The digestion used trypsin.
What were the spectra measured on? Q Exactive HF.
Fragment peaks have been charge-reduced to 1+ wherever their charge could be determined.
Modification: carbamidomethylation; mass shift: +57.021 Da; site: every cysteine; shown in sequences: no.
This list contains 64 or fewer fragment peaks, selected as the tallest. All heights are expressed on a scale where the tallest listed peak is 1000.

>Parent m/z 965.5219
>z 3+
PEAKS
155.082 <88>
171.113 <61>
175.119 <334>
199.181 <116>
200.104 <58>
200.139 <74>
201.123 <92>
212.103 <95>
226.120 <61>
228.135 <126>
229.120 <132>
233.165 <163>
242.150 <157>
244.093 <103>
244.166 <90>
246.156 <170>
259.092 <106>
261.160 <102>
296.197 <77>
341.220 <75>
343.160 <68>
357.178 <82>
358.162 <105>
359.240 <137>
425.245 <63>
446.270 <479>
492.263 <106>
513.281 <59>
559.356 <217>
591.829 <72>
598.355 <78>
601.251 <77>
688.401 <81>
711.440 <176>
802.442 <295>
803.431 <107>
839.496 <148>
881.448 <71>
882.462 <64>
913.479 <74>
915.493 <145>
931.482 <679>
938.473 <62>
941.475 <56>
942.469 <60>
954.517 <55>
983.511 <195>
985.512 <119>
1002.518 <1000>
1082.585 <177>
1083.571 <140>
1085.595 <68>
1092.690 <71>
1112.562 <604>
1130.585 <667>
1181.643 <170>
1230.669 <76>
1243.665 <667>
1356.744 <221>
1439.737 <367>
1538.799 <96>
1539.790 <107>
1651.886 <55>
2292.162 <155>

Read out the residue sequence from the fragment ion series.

The precursor sits at m/z 965.5219 with charge 3+, so the neutral mass is 2893.544 Da.

Start at 19.018 (water plus a proton) and follow the y series from the C-terminus:
y1 175.119: +156.101 = R
y2 246.156: +71.037 = A
y3 359.240: +113.084 = L/I
y4 446.270: +87.030 = S
y5 559.356: +113.086 = L/I
y6 688.401: +129.045 = E
y7 802.442: +114.041 = N
y8 931.482: +129.040 = E
y9 1002.518: +71.036 = A
y10 1130.585: +128.067 = Q
y11 1243.665: +113.080 = L/I
y12 1356.744: +113.079 = L/I
From the final y ion to the whole peptide (MH+): 1537.81 = a gap (residues unknown)

Stepping through the b ions from the N-terminus, beginning from a proton (1.007):
b 598.355: +597.348 = a gap (residues unknown)
b 711.440: +113.085 = L/I
b 839.496: +128.056 = Q
b 1082.585: +243.089 = tentatively D + Q, or E + N, or G + W, order unknown
b 1181.643: +99.058 = V
b 1439.737: +258.094 = tentatively E + E
b 1538.799: +99.062 = V
b 1651.886: +113.087 = L/I

Combined: {597.348}LQ{243.089}V{258.094}VLLQAENELSLAR. These steps give only the mass of each gap. L stands for leucine or isoleucine, which have the same mass.

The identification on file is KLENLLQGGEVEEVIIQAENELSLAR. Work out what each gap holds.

Gap 597.348 -> KLENL (597.349)
Gap 243.089 -> GGE (243.086)
Gap 258.094 -> EE (258.085)
Total: 2893.540 Da calculated, 2893.544 Da from the precursor.

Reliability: 0.99
What each peak is: 1002.52 y9; 931.48 y8; 1130.59 y10; 1243.67 y11; 1112.56 y10-18; 446.27 y4; 1439.74 b13; 175.12 y1; 802.44 y7; 1356.74 y12; 559.36 y5; 1082.59 b10; 711.44 b6; 246.16 y2; 1181.64 b11; 242.15 int LQ; 839.50 b7; 359.24 y3; 229.12 int EV; 228.14 int NL; 1539.79 b14 iso1; 259.09 int EE; 358.16 int EVE; 244.09 int EN; 1538.80 b14; 201.12 int LS; 357.18 int LEN; 688.40 y6; 598.36 b5; 341.22 int NLL; 200.14 int NL-28; 913.48 y8-18; 343.16 int GGEV; 200.10 int QA; 1651.89 b15